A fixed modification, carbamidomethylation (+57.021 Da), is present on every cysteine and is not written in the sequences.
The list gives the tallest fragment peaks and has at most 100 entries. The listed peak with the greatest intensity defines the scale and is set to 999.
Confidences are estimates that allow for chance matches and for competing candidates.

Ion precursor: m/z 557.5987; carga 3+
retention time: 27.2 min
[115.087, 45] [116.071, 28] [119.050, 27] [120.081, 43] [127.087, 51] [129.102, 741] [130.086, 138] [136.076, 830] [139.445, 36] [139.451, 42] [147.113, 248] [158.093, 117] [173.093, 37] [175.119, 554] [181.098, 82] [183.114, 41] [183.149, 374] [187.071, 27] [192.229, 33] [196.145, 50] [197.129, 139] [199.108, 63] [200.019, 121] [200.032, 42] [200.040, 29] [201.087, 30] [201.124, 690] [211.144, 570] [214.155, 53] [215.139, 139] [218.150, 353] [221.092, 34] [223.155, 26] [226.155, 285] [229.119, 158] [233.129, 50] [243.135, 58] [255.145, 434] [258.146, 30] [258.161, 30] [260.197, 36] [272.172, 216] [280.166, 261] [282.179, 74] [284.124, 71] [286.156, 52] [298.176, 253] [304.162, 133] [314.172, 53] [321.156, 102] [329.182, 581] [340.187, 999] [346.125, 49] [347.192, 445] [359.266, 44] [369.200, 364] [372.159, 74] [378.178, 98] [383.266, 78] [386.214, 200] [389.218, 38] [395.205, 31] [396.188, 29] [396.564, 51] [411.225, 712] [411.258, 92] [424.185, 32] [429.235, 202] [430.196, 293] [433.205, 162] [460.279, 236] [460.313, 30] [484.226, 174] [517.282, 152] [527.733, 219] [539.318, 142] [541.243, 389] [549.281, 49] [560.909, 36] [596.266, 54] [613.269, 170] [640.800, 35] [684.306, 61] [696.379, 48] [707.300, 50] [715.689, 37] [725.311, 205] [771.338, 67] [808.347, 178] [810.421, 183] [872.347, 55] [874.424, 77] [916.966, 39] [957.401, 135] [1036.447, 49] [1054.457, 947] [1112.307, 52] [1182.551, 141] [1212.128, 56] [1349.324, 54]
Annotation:
1054.457 y10
136.076 immonium Y
201.124 a2
175.119 y1
369.200 y3
527.733 y10^2
484.226 y4
613.269 y5
229.119 b2
1182.551 y11
957.401 y9
158.093 y1-NH3
284.124 internal PGE
771.338 y7
684.306 y6
1036.447 y10-H2O
696.379 b6-H2O
389.218 internal YPK
Interpretation: DLYPKPGESAEN[+0.9840]GHR, confident
Modified residues: deamidation on N12 | Elemental formula: C71H107N21O26 | Theoretical neutral mass: 1669.7696 Da | Precursor error: +2.8 ppm | Intensity explained: 29% | From protein: Capsule assembly Wzi family protein (FUT82_06640, A0A0B7GVZ9) | Observed mass: 1669.774 Da | Residues whose order the peaks leave open: D1-L2, Y3-P4, G7-E8, G13-H14

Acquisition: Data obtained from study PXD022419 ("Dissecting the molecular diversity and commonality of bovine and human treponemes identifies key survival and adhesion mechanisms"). Recorded for this sample: organism: Treponema phagedenis; material: cell pellet. The protease used was trypsin. The instrument was Q Exactive.